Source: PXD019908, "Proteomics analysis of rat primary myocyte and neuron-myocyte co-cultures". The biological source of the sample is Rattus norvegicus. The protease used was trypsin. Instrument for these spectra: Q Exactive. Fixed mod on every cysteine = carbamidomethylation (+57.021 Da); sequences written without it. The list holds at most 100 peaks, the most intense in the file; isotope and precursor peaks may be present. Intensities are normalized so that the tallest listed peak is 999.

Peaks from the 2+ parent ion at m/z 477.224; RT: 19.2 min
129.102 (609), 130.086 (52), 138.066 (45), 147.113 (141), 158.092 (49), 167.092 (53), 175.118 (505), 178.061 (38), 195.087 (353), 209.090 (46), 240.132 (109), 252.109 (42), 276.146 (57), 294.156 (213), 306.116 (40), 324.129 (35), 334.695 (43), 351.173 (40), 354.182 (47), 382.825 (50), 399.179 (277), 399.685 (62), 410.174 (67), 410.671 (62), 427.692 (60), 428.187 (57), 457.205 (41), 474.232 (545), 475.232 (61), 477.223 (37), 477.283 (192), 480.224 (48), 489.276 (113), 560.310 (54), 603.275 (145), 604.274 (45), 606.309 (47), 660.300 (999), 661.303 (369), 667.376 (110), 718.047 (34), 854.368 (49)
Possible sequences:
1. VGHGEPSDR, firm
Modified residues: none; Elemental formula: C38H60N14O15; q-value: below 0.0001; Neutral mass: 952.433 Da; Residues whose order the peaks leave open: P6-D8
Interpreted peaks: y1 at 175.118, y4 at 474.232, y5 at 603.275, y6 at 660.300, y7^2 at 399.179, y8 at 854.368, y8^2 at 427.692, b3 at 294.156, b4 at 351.173, b5 at 480.224, y1-NH3 at 158.092, y4-NH3 at 457.205, b3-H2O at 276.146, a2 at 129.102, precursor^2 at 477.223, int. GH-CO at 167.092, int. GH at 195.087, int. GHG at 252.109, int. HGE at 324.129, y4 M+1 at 475.232, y5 M+1 at 604.274, y6 M+1 at 661.303